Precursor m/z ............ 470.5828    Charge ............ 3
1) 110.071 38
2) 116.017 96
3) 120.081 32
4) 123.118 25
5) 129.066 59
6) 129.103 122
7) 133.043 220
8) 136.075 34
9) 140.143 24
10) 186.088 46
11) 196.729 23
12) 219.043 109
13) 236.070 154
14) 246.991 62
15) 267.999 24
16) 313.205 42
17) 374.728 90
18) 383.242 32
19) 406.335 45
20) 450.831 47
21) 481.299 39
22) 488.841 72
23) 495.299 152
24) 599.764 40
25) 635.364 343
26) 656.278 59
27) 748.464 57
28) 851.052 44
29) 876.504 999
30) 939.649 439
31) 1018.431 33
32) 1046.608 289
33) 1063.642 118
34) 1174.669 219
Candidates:
* REIVHIQIGQC(+57.02)G (99%)
Formula: C59H100N20O18S
Mass error: +1.5 ppm
Backbone bonds with an ion: 6 of 11
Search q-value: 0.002
Protein match: Tubulin beta-1 chain (TUBB1, Q9H4B7)
Position in protein: 2-13
Observed mass: 1408.727 Da
Residues whose order the peaks leave open: R1-H5, C11-G12
Ion assignments:
ion	m/z
imm(H)	110.071
imm(C(cam))	133.043
int(GQ)	186.088
y2	236.070
b6++	374.728
b8++	495.299
b5	635.364
b7	876.504
b9	1046.608
b10	1174.669

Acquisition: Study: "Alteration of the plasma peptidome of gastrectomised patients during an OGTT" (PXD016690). The sample under study is from Homo sapiens. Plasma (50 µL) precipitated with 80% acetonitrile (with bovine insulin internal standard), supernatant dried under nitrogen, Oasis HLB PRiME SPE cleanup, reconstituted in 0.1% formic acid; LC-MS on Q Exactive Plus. Recorded for this sample: material: blood plasma; extract: acetonitrile precipitation and HLB solid-phase extraction (peptides). Proteolytic digestion was not part of the sample preparation.